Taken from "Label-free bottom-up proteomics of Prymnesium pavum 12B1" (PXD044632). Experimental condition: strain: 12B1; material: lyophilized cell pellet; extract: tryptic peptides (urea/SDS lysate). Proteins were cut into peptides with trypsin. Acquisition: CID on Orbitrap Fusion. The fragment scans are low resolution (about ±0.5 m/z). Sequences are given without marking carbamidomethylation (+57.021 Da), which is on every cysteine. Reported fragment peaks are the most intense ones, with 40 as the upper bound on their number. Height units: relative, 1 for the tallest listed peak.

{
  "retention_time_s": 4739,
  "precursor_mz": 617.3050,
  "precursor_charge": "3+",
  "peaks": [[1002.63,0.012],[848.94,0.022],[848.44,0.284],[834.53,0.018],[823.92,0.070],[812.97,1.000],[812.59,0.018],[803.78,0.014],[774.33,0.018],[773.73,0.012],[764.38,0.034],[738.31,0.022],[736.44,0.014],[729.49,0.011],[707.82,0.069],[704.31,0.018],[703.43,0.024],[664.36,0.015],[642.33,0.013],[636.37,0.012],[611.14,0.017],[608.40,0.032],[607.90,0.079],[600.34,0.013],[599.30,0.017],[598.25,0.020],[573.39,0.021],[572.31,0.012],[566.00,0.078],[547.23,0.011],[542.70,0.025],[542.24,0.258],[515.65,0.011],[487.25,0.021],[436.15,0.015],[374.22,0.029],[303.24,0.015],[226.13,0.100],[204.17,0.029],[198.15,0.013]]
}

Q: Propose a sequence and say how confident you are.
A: GPAPLSLALAHCDEVDGK
How sure: very high, 98%

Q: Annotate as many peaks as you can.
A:
y2: 204.17
b3: 226.13
y15³⁺: 542.24
y16³⁺: 566.00
y11²⁺: 607.90
y14²⁺: 764.38
y15²⁺: 812.97
b16²⁺: 823.92
y16²⁺: 848.44

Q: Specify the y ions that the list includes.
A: y2, y11, y14, y15 and y16.

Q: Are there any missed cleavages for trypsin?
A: No, none.

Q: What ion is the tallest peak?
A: That's y15²⁺ at m/z 812.97, in other words the last 15 residues (PLSLALAHCDEVDGK), charge 2+.